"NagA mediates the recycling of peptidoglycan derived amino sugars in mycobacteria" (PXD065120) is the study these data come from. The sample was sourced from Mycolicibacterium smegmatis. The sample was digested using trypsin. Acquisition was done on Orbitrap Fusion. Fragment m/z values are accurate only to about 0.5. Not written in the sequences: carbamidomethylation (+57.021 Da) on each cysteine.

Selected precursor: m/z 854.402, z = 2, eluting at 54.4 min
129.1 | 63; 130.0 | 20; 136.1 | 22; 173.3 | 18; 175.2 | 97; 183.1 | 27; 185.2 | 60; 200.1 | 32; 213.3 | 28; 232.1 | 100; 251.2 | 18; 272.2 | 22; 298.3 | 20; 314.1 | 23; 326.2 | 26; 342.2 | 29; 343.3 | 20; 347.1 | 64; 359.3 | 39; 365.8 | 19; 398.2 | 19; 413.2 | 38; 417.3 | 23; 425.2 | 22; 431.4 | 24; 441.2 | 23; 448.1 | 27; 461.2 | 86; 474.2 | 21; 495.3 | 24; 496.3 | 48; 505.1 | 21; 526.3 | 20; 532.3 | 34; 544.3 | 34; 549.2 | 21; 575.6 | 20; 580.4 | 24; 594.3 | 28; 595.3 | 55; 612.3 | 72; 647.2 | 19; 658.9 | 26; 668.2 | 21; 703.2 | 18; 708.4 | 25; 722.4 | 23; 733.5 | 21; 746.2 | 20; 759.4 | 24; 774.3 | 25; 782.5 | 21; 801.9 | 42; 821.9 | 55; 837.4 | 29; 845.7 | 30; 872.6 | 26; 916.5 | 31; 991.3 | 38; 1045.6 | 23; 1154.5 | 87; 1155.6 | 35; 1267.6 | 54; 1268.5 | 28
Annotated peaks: a2 129.1; imm(Y) 136.1; y1 175.2; a4 413.2; y3 417.3; b4 441.2; y8²⁺ 496.3; a5 526.3; y4 532.3; precursor-H2O²⁺ 845.7; y8 991.3; y9 1154.5; y9+i 1155.6; y10 1267.6; y10+i 1268.5
Potential peptides:
  VGFHLYNTEDDLER	0.99
Elemental formula: C75H110N20O26 | Monoisotopic mass: 1706.7900 Da | Matched intensity: 30% | Bond coverage: 6 of 13 | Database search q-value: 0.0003 | Protein match: Aminotransferase class V (MSMEI_0952, I7FXD8) | Order not fixed by the main ion series: V1-H4, N7-D10, L12-E13